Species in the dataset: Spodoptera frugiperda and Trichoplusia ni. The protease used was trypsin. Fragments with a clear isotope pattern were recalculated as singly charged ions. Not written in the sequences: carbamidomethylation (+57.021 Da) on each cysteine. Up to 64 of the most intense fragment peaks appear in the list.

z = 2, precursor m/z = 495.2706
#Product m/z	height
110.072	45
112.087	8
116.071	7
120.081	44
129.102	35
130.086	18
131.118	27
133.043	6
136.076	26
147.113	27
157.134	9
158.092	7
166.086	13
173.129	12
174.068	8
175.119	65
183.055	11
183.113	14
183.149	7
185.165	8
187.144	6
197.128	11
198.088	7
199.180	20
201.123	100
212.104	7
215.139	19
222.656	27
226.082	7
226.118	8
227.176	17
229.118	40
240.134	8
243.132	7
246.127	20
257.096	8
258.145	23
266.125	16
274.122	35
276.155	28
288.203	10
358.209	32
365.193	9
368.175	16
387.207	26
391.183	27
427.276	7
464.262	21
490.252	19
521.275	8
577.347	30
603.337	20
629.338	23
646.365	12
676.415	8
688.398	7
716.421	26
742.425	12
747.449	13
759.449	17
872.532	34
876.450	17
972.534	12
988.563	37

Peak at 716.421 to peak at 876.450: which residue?
Difference 160.029, in line with cysteine (C) with carbamidomethylation (residue mass 160.031).

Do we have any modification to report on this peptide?
No reportable modification.

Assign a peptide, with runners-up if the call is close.
ICLLVDEK
P(correct): 99%

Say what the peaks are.
274.122 -> b2, 129.102 -> y1-18, 276.155 -> y2, 147.113 -> y1, 391.183 -> y3, 716.421 -> y6, 387.207 -> b3, 258.145 -> y2-18, 603.337 -> y5, 246.127 -> a2, 490.252 -> y4, 130.086 -> y1-17, 876.450 -> y7, 133.043 -> immonium C(cam)

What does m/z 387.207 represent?
mz=387.207; ion=b3; description=the first 3 residues (ICL), charge 1+